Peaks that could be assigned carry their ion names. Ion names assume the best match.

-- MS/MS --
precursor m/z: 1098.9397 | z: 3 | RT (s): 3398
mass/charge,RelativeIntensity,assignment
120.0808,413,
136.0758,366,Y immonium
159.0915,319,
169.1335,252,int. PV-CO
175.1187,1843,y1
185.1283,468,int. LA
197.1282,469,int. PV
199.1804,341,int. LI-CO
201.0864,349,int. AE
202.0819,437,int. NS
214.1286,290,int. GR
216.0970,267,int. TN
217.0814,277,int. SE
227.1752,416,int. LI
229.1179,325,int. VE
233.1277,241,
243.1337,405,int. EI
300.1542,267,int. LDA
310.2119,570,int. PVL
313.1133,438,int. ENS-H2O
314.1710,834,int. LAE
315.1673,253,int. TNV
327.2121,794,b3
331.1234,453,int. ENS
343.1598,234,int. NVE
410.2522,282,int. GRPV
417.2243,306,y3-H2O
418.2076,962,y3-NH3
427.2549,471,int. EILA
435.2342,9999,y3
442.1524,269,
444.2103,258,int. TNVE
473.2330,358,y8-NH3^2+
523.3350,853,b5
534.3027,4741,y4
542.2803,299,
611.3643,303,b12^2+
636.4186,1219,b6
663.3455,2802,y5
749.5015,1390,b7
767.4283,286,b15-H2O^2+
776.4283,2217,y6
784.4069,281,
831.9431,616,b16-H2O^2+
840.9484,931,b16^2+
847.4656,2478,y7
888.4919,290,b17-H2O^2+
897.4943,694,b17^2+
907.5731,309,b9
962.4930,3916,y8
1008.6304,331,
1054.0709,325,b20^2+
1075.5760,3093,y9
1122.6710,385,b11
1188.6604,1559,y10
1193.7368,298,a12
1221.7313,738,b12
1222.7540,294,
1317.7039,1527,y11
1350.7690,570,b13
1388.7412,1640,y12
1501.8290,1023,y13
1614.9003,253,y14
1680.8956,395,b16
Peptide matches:
  IGRPVLIGTTNVENSEILAELLDALEVPYR | confident
PTMs: none; Elemental formula: C147H244N38O47; Theoretical neutral mass: 3293.7871 Da; Error: +3.1 ppm; Bond coverage: 21 of 29; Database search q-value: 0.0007; Protein match: Protein translocase subunit SecA (PCOR1329_LOCUS45000, A0ABN9U4H7)

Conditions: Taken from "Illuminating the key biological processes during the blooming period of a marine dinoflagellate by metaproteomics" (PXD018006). Source species: Prorocentrum donghaiense. Metaproteomic comparison of field-collected cells of the bloom-forming marine dinoflagellate Prorocentrum donghaiense at non-bloom, mid-bloom and late-bloom stages, asking how high biomass growth is sustained under low CO2 and inorganic nutrients. The deposited runs appear to be high-pH fractions of peptide samples. Sample details: material: cells (field phytoplankton); setting: coastal sea, dinoflagellate bloom area; extract: tryptic peptides, high-pH reversed-phase fraction. Enzymatic digestion was performed using trypsin. Instrument: Q Exactive HF (fragmentation by HCD).